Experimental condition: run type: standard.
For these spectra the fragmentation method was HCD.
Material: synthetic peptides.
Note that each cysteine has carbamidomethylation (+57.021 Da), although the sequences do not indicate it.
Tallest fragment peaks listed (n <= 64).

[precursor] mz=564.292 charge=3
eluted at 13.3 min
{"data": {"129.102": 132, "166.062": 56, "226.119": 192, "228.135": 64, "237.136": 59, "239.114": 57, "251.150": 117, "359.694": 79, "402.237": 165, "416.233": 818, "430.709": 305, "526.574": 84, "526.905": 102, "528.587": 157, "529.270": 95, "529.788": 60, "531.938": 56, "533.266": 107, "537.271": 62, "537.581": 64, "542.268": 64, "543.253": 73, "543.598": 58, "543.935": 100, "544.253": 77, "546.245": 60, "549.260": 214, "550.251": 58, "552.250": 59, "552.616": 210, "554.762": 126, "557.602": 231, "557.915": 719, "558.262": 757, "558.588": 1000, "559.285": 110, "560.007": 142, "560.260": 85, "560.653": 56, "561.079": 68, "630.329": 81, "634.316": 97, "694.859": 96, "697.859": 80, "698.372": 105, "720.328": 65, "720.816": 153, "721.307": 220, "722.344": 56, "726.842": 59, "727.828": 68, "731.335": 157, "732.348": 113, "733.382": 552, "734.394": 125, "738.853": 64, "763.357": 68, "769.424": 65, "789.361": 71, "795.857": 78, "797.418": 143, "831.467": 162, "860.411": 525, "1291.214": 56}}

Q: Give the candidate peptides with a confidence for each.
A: PQAHRQIPETTEAGR (0.99)

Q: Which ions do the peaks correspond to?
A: 533.266 [y5], 634.316 [y6], 763.357 [y7], 860.411 [y8], 430.709 [y8 2+], 697.859 [y12 2+], 733.382 [y13 2+], 797.418 [y14 2+], 531.938 [y14 3+], 226.119 [b2], 359.694 [b6 2+], 831.467 [b7], 416.233 [b7 2+], 630.329 [b11 2+], 694.859 [b12 2+], 542.268 [y10-H2O 2+]